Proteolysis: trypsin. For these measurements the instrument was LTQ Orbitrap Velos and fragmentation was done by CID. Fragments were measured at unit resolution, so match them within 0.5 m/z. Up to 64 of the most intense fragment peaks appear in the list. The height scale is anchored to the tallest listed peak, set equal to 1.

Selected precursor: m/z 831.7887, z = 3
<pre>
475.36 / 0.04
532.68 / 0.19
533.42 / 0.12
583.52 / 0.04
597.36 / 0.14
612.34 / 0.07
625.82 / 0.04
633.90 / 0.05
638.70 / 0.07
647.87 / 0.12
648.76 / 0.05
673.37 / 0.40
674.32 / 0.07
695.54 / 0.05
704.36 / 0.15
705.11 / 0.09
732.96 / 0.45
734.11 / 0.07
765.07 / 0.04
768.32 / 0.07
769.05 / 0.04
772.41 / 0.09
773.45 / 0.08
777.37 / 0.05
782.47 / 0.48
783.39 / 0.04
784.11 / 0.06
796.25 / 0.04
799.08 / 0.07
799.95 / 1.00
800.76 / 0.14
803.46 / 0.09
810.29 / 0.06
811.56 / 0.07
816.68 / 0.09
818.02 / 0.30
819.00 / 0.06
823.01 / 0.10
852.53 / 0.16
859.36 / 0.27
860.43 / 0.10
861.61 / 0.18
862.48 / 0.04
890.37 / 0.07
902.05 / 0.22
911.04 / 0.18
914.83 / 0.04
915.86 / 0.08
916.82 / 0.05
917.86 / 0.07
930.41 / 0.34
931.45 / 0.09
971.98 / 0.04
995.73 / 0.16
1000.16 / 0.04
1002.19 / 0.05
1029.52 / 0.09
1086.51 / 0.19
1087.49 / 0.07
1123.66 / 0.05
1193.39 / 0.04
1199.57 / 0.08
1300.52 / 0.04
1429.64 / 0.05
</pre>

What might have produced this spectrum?
[TMT6plex]-GRPAPLQDETLGVASVPSQWR
Confidence: very strong, 99%
Alternative assignments: none

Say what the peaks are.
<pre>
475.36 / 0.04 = b7 2+
532.68 / 0.19 = b8 2+
533.42 / 0.12 = unknown
583.52 / 0.04 = unknown
597.36 / 0.14 = b9 2+
612.34 / 0.07 = unknown
625.82 / 0.04 = unknown
633.90 / 0.05 = unknown
638.70 / 0.07 = unknown
647.87 / 0.12 = b10 2+
648.76 / 0.05 = unknown
673.37 / 0.40 = y5
674.32 / 0.07 = y5 iso1
695.54 / 0.05 = unknown
704.36 / 0.15 = b11 2+
705.11 / 0.09 = unknown
732.96 / 0.45 = b12 2+
734.11 / 0.07 = unknown
765.07 / 0.04 = unknown
768.32 / 0.07 = unknown
769.05 / 0.04 = unknown
772.41 / 0.09 = y6
773.45 / 0.08 = unknown
777.37 / 0.05 = unknown
782.47 / 0.48 = b13 2+
783.39 / 0.04 = unknown
784.11 / 0.06 = unknown
796.25 / 0.04 = unknown
799.08 / 0.07 = unknown
799.95 / 1.00 = unknown
800.76 / 0.14 = unknown
803.46 / 0.09 = b6-H2O
810.29 / 0.06 = unknown
811.56 / 0.07 = unknown
816.68 / 0.09 = unknown
818.02 / 0.30 = b14 2+
819.00 / 0.06 = unknown
823.01 / 0.10 = unknown
852.53 / 0.16 = b15-H2O 2+
859.36 / 0.27 = y7
860.43 / 0.10 = y7 iso1
861.61 / 0.18 = b15 2+
862.48 / 0.04 = unknown
890.37 / 0.07 = unknown
902.05 / 0.22 = b16-H2O 2+
911.04 / 0.18 = b16 2+
914.83 / 0.04 = unknown
915.86 / 0.08 = unknown
916.82 / 0.05 = unknown
917.86 / 0.07 = unknown
930.41 / 0.34 = y8
931.45 / 0.09 = y8 iso1
971.98 / 0.04 = unknown
995.73 / 0.16 = unknown
1000.16 / 0.04 = unknown
1002.19 / 0.05 = unknown
1029.52 / 0.09 = y9
1086.51 / 0.19 = y10
1087.49 / 0.07 = y10 iso1
1123.66 / 0.05 = unknown
1193.39 / 0.04 = unknown
1199.57 / 0.08 = y11
1300.52 / 0.04 = y12
1429.64 / 0.05 = y13
</pre>

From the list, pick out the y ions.
y5, y6, y7, y8, y9, y10, y11, y12 and y13.

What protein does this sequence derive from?
Cytoplasmic dynein 2 intermediate chain 2 (Dync2i2, Q5U4F6), residues 33 to 53.